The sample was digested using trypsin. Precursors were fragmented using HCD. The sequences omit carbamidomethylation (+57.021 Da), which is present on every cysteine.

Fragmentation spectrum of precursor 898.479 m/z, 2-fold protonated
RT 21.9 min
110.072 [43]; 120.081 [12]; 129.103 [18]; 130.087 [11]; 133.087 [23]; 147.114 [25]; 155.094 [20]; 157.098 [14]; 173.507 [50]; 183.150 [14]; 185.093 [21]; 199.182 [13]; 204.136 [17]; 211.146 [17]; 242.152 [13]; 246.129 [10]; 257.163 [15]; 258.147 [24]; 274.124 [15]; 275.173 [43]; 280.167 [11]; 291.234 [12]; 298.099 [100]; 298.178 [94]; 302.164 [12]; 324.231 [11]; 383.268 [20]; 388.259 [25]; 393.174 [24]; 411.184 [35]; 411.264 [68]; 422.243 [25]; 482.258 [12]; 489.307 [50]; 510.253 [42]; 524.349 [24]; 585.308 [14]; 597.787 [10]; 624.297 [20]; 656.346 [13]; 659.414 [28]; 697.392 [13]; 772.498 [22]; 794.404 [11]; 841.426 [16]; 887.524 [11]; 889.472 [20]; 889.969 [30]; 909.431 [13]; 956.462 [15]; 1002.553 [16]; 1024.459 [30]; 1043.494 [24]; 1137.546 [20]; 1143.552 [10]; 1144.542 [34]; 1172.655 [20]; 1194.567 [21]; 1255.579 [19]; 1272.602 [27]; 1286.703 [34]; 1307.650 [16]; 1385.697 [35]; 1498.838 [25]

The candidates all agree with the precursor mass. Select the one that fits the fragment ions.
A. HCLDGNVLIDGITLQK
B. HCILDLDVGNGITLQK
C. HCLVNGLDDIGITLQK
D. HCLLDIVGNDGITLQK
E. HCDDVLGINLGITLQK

C

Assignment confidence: firm
Marked peaks:
imm H: 110.072
y1-H2O: 129.103
y1-NH3: 130.087
y1: 147.114
int. LQ: 242.152
int. CL-CO: 246.129
y2-H2O: 257.163
y2-NH3: 258.147
int. CL: 274.124
y2: 275.173
b2: 298.099
y3: 388.259
b3-H2O: 393.174
b3: 411.184
a4: 482.258
y4: 489.307
b4: 510.253
b11^2+: 597.787
b5: 624.297
y6: 659.414
y7: 772.498
b7: 794.404
y8: 887.524
precursor-H2O^2+: 889.472
precursor-NH3^2+: 889.969
b8: 909.431
y9: 1002.553
b9: 1024.459
b10: 1137.546
y11: 1172.655
b11: 1194.567
y12: 1286.703
b12: 1307.650